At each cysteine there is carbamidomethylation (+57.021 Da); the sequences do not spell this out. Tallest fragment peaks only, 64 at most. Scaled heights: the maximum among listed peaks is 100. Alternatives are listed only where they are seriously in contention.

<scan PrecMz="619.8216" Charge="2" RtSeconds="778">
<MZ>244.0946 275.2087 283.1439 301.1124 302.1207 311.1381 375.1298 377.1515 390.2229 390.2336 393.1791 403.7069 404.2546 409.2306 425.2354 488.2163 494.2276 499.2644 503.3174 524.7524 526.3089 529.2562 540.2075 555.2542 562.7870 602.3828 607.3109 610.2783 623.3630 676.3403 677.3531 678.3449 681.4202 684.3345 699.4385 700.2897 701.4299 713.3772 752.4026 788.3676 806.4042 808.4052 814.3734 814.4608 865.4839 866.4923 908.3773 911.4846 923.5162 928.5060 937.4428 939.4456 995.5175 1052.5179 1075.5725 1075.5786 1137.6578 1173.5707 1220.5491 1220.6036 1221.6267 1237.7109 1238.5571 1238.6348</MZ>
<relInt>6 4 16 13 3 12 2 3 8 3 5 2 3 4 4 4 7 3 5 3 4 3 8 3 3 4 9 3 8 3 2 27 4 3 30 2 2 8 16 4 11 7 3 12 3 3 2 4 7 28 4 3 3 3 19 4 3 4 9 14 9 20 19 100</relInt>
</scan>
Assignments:
| m/z | ion |
|---|---|
| 1238.6348 | p |
| 699.4385 | y6 |
| 928.5060 | y8 |
| 283.1439 | a2 |
| 814.4608 | y7 |
| 311.1381 | b2 |
| 540.2075 | b4 |
| 503.3174 | y4 |
| 275.2087 | y2 |
| 602.3828 | y5 |
| 425.2354 | int DPVL |
| 1075.5786 | y9 |
| 911.4846 | y8-NH3 |
| 390.2336 | y3 |
Call: YFNDPVLDKK
Assignment confidence: 99%
PTMs: none | Elemental formula: C58H87N13O17 | Monoisotopic mass: 1237.6343 Da | Intensity explained: 43% | Cleavages seen: 8 of 9 | Measured neutral mass: 1237.629 Da

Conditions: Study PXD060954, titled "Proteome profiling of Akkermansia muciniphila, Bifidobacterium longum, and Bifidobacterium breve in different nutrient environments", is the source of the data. The sample is from Akkermansia muciniphila ATCC BAA-835. The sample: strain: ATCC BAA-835; treatment: monoculture; medium: BHI base medium; material: cell pellet; time: 24 h. Enzyme: trypsin. Which instrument? timsTOF Pro.